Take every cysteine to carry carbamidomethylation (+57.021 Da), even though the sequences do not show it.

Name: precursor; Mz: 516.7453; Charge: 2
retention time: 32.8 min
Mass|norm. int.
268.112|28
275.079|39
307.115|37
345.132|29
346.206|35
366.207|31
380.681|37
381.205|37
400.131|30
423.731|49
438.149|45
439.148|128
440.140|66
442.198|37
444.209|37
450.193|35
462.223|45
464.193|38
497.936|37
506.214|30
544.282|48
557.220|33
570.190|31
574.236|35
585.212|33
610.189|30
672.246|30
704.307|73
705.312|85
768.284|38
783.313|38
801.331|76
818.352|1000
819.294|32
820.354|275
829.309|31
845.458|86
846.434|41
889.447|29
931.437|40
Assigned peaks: {"int NC": 275.079, "y4": 544.282, "int NCYF": 585.212, "y5": 704.307, "y6-NH3": 801.331, "y6": 818.352, "y7": 931.437}
Interpretation: TINCYFSK - secure
Molecular formula: C46H69N11O14S
Monoisotopic mass: 1031.4746 Da
Precursor error: +1.4 ppm
Bond coverage: 4 of 7
Order not fixed by the main ion series: Y5-K8

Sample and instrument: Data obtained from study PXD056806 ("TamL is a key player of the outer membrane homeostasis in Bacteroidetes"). The biological material was derived from Flavobacterium johnsoniae. Recorded for this sample: medium: CYE medium. Digestion: trypsin. Mass spectrometer used: timsTOF Pro.